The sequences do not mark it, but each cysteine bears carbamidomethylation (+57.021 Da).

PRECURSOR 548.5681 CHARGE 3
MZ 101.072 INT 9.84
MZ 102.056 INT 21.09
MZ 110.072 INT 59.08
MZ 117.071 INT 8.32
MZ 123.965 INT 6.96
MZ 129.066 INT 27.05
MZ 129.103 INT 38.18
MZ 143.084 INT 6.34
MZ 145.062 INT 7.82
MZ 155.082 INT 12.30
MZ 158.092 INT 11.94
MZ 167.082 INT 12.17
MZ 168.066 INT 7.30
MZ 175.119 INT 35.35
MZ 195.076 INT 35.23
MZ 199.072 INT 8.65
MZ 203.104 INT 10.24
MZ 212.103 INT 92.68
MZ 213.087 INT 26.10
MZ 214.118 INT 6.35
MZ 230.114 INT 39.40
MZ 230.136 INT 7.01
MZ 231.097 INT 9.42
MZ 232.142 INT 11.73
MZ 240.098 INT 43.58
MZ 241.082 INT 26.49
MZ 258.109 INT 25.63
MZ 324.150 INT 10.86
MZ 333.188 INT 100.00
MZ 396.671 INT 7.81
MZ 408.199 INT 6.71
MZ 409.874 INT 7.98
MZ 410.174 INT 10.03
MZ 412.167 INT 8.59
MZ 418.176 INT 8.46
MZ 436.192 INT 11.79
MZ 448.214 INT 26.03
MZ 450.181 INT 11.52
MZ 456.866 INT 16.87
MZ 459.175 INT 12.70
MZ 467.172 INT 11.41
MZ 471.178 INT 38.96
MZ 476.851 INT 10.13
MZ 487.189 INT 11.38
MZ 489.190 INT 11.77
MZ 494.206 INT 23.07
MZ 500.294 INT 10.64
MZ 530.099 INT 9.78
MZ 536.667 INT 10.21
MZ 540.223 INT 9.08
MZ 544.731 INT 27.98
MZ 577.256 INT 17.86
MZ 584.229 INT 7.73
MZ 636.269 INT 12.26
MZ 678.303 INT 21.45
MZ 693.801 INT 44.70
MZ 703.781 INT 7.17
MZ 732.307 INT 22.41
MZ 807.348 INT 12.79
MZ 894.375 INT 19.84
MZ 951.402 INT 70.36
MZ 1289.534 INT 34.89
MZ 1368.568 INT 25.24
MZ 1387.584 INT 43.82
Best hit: QEPGGSHGSETEDTGR (99%)
Mods: none | Theoretical neutral mass: 1642.6819 Da | Precursor mass error: +0.3 ppm | Explained intensity: 66% | Cleavages seen: 12 of 15 | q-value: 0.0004 | Organism: Homo sapiens
Fragment assignments: 333.19 y3, 212.10 int(PGG), 951.40 y9, 110.07 H immonium, 693.80 y14^2+, 240.10 b2-H2O, 230.11 a2, 175.12 y1, 1289.53 y13, 544.73 y10^2+, 241.08 b2-NH3, 213.09 int(ET-H2O), 448.21 y4, 258.11 b2, 1368.57 y14-H2O, 732.31 b8-H2O, 678.30 y6, 102.06 E immonium, 894.38 y8, 577.26 y5, 807.35 y7, 155.08 int(PG), 636.27 y13-H2O^2+, 158.09 y1-NH3, 436.19 int(PGGSH), 232.14 y2, 203.10 int(ET-CO), 410.17 b9-H2O^2+, 101.07 a1, 231.10 int(ET), 145.06 int(GS)

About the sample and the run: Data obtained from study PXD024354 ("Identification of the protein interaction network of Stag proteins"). Material from Homo sapiens was analysed. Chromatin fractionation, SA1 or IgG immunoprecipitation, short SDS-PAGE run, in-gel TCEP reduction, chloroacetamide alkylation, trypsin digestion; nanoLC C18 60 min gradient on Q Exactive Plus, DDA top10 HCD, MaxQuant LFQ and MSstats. Conditions of this sample: strain: HCT116 RAD21-mAID-mClover OsTIR1; material: chromatin-bound protein immunoprecipitate. Protein cleavage by trypsin. The peak lists were processed by MaxQuant, which moves fragments of known charge to their 1+ m/z.